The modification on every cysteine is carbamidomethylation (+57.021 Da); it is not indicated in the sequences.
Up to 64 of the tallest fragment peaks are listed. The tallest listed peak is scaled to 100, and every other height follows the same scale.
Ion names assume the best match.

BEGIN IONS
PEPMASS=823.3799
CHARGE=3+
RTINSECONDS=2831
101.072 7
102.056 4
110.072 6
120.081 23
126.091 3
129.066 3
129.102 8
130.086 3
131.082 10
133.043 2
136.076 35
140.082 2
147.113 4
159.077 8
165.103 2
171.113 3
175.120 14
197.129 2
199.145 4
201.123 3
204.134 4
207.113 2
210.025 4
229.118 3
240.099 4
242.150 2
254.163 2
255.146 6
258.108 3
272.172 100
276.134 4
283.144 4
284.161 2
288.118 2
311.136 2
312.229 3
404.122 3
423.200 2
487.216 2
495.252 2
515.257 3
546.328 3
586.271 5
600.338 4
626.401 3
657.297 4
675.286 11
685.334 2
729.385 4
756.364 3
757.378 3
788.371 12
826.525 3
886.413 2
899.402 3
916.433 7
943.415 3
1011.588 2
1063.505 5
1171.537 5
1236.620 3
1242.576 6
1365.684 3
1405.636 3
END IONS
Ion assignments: {"175.120": "y1", "272.172": "y2", "515.257": "y4", "675.286": "y5", "788.371": "y6", "916.433": "y7", "1063.505": "y8", "159.077": "b2", "288.118": "b3", "487.216": "b5", "886.413": "b8", "943.415": "b9", "1171.537": "b11", "586.271": "b11^2+", "1242.576": "b12", "1405.636": "b13", "254.163": "y2-H2O", "255.146": "y2-NH3", "899.402": "y7-NH3", "131.082": "a2", "171.113": "internal AV", "201.123": "internal ID-CO", "229.118": "internal ID", "240.099": "internal EQ-H2O", "242.150": "internal QL", "258.108": "internal EQ", "276.134": "internal FQ", "283.144": "internal YF-CO", "311.136": "internal YF", "404.122": "internal CQD", "423.200": "internal HGID", "101.072": "imm Q", "102.056": "imm E", "110.072": "imm H", "120.081": "imm F", "133.043": "imm C(cam)", "136.076": "imm Y"}
Proposed peptide: SAEQAVYHGIDAYFQLCQDPR - confident
Mods: only the fixed ones
Elemental formula: C108H158N30O35S
Precursor error: -1.9 ppm
Share of listed intensity explained: 79%
Protein: T-complex protein 1 subunit theta-like 2 (CCT8L2, Q96SF2)
Neutral mass: 2467.118 Da
Order taken from the database: S1-A2, Q4-A5, V6-H8, I10-D11, Q18-D19

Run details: Material from Homo sapiens was analysed. Conditions of this sample: material: ejaculated spermatozoa. Cleavage enzyme: trypsin. The fragmentation method was HCD.